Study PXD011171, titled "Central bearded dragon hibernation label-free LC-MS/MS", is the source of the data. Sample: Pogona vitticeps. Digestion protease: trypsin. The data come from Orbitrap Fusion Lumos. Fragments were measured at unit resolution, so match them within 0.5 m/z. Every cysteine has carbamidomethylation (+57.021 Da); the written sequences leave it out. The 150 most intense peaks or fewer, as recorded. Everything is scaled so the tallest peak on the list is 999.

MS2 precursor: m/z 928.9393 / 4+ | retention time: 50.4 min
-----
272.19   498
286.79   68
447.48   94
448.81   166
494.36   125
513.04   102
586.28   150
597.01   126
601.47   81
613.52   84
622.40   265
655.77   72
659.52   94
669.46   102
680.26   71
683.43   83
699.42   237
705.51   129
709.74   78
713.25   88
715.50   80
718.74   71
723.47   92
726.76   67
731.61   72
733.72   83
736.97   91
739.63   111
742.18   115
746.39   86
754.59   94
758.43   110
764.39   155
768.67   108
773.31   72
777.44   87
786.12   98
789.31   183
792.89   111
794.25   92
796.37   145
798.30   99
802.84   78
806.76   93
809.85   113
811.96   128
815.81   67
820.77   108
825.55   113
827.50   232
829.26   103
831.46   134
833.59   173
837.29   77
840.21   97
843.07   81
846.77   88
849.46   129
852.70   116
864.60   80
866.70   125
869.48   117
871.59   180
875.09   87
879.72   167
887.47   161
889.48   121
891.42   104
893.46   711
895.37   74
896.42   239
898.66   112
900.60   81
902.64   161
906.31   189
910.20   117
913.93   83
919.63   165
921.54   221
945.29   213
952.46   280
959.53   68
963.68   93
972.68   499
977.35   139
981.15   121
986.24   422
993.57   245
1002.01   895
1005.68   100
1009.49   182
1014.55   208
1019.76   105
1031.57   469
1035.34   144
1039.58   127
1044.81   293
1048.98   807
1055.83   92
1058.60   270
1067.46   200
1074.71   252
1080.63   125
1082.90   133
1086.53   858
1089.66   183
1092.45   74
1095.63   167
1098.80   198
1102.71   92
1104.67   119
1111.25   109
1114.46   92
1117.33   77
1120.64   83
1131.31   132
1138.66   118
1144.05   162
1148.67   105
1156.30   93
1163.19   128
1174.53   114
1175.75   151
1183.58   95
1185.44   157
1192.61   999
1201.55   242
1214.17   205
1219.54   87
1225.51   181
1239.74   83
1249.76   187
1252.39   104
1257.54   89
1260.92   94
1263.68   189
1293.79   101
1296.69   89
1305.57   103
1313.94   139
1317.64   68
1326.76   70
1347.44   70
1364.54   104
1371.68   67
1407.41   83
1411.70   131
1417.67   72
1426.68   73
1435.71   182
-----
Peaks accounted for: 272.19 y(2); 796.37 y(7); 893.46 y(8); 1095.63 y(10); 1192.61 y(11); 1263.68 y(12); 1426.68 y(13); 586.28 b(5); 827.50 b(7); 494.36 b(8)(2+); 1086.53 b(9); 1183.58 b(10); 1296.69 b(11); 1411.70 b(12); 887.47 b(16)(2+); 1144.05 b(21)(2+); 959.53 a(8); 699.42 b(6) or y(6)
Best hit: NRSEVIQCVPLDTGGM[Oxidation]EAGQQYAPTTPPNTPDPR [high]
Modifications: oxidation on M16
Calculated mass: 3711.7257 Da
Precursor mass error: +0.6 ppm
Intensity explained: 21%
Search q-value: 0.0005
Protein match: Myozenin-2 (MYOZ2, A0A6J0STT9)
Residues: 85-118
Species: Pogona vitticeps
Measured neutral mass: 3711.728 Da
Residues whose order the peaks leave open: N1-V5, I6-Q7, T13-M16, E17-Q21, P28-D32, P33-R34